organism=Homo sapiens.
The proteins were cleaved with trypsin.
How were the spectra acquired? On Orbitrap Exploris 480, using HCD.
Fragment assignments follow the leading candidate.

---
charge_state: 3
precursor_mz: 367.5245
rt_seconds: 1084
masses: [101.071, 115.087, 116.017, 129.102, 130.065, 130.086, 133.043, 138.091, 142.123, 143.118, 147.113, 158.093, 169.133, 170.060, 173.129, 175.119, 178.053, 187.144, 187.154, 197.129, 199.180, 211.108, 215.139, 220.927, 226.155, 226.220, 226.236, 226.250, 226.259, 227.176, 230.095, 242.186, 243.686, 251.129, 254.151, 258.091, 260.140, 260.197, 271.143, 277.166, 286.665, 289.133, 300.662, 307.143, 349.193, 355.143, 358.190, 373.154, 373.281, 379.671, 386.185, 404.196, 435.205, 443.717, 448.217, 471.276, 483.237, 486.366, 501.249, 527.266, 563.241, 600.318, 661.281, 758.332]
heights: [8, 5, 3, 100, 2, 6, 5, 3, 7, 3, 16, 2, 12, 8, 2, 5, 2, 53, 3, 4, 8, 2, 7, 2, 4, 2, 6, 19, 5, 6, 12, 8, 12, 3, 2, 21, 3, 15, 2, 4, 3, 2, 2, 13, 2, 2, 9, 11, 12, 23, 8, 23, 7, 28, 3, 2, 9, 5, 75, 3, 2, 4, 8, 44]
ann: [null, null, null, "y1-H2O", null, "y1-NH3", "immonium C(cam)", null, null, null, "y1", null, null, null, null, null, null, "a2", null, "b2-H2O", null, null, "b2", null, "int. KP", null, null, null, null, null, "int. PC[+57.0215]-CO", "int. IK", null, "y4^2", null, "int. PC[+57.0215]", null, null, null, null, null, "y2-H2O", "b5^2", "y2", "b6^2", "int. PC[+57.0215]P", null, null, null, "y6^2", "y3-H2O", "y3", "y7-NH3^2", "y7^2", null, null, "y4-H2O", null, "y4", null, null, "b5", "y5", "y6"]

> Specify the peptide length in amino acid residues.
Number of residues: 9.

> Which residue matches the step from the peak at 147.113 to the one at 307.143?
The peaks are 160.030 apart, matching cysteine (C) with carbamidomethylation with residue mass 160.031.

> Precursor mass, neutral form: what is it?
Applying (m/z − 1.00728) × 3 yields 1099.552 Da.

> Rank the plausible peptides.
TIKPC[+57.0215]PPC[+57.0215]K
Reliability: confident